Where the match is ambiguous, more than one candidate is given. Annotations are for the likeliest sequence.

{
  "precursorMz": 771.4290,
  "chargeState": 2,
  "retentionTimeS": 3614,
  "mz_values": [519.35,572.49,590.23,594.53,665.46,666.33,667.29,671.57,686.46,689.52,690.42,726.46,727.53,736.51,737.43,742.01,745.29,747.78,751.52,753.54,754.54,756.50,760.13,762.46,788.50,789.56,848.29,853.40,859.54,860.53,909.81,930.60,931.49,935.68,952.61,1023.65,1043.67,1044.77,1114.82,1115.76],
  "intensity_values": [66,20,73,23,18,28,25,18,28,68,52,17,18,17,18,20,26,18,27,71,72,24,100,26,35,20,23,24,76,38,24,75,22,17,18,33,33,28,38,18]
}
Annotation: 859.54 y8 | 930.60 y9 | 590.23 y5 | 754.54 b8 | 689.52 y6 | 519.35 y4 | 860.53 y8 isotope | 1114.82 y11 | 788.50 y7 | 1043.67 y10 | 1023.65 b11 | 762.46 p-H2O++ | 594.53 b6-H2O | 931.49 y9 isotope | 789.56 y7 isotope | 1115.76 y11 isotope | 737.43 b8-NH3 | 952.61 b10 | 665.46 b7-H2O | 736.51 b8-H2O | 935.68 b10-NH3
ID: LNSIALAAVVAEDQK, near certain
Modified residues: none; Chemical formula: C67H116N18O23; Precursor mass error: -1.7 ppm; Bond coverage: 8 of 14; Measured neutral mass: 1540.843 Da

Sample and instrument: The digestion used trypsin. Precursor fragmentation: CID. Fragment masses are of low resolution, good to about 0.5 m/z.